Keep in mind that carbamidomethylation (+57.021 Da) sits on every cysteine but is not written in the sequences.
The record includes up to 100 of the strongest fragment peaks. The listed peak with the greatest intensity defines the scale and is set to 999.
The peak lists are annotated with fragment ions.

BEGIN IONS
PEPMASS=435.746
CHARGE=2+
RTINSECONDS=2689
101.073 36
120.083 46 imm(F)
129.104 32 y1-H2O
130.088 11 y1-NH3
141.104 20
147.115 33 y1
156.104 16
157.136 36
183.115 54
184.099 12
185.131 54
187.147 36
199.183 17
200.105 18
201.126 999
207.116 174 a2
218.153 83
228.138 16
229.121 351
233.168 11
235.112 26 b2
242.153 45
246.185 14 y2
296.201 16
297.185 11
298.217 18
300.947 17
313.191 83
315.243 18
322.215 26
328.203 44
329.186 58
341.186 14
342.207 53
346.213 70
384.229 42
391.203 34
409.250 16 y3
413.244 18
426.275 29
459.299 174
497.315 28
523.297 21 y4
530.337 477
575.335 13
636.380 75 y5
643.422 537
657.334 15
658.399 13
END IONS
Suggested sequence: SFLNYVK
Estimated probability: 0.90
Modified residues: none
Explained intensity: 11%
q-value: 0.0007
Measured neutral mass: 869.477 Da
Residues whose order the peaks leave open: S1-F2
Probably mixed in: DLLALQAK/2 at m/z 436.27, with 218.153: y2 | 229.121: b2 | 342.207: b3 | 346.213: y3 | 413.244: b4 | 459.299: y4 | 530.337: y5 | 643.422: y6

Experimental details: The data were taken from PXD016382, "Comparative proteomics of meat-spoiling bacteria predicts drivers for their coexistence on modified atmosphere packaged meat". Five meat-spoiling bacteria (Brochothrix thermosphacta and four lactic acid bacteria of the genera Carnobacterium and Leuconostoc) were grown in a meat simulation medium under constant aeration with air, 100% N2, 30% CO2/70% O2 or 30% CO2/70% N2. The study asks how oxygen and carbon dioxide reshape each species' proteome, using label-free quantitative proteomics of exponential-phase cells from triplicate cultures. The protein sample was treated with trypsin for digestion. Run on Q Exactive HF-X, fragmented with HCD.